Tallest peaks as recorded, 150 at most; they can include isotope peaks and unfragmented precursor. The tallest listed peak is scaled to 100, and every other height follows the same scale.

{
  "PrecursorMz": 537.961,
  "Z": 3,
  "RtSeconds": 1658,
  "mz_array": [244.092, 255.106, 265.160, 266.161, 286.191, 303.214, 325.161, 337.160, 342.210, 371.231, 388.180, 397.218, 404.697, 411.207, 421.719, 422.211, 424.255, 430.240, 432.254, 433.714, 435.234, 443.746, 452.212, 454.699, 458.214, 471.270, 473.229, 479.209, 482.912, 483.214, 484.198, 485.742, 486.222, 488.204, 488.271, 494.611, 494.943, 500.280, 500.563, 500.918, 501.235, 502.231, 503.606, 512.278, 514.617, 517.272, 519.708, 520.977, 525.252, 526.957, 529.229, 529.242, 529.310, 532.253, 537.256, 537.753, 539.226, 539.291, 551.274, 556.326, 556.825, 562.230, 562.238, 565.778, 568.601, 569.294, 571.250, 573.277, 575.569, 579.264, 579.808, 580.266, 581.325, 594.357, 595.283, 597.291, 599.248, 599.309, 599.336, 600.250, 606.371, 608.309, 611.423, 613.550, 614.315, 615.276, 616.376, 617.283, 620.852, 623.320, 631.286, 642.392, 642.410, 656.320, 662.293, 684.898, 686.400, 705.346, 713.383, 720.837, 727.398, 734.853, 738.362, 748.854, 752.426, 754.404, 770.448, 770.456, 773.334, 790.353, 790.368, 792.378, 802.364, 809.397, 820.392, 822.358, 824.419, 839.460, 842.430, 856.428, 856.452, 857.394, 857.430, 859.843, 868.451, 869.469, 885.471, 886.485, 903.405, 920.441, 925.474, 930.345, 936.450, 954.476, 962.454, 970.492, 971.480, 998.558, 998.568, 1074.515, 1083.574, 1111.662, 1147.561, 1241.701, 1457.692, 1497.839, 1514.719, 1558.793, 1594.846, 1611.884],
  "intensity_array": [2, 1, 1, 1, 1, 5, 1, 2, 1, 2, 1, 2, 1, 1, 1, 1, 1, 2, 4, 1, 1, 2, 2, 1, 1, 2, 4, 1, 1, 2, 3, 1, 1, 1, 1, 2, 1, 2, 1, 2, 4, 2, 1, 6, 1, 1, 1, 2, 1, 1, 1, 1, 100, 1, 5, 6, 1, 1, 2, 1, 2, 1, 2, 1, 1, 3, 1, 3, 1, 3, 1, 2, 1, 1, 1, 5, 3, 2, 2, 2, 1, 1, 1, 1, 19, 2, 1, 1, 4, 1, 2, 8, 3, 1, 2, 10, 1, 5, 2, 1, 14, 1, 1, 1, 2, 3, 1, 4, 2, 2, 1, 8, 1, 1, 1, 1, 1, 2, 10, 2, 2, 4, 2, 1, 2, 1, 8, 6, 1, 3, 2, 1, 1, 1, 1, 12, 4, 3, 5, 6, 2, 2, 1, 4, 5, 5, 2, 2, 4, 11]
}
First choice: NQ(+0.98)KEIIDQIPEKR
Estimated confidence: 55%
Other possibilities: N(+0.98)QKEIIDQIPEKR - 40%
Observed mass: 1610.861 Da
Peak labels under the best match:
244.092  b2
265.160  y4(2+)
286.191  y2-17
303.214  y2
371.231  KEI internal
421.719  b7(2+)
432.254  y3
483.214  b4-18
484.198  b4-17
485.742  b8(2+)
501.235  b4
512.278  y4-17
529.310  y4
556.326  y9(2+)
597.291  b5-17
614.315  b5
620.852  y10(2+)
642.392  y5
684.898  y11(2+)
727.398  b6
770.448  y6
824.419  b7-18
842.430  b7
868.451  y7-17
885.471  y7
970.492  b8
998.558  y8
1083.574  b9
1111.662  y9
1497.839  y12

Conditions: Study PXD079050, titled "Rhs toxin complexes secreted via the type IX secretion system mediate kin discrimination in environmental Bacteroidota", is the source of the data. Sample origin: Chryseobacterium nematophagum. Recorded for this sample: material: culture supernatant (secreted proteins); time: overnight culture; extract: TCA precipitation. The protease used was trypsin. MS/MS acquired on timsTOF HT.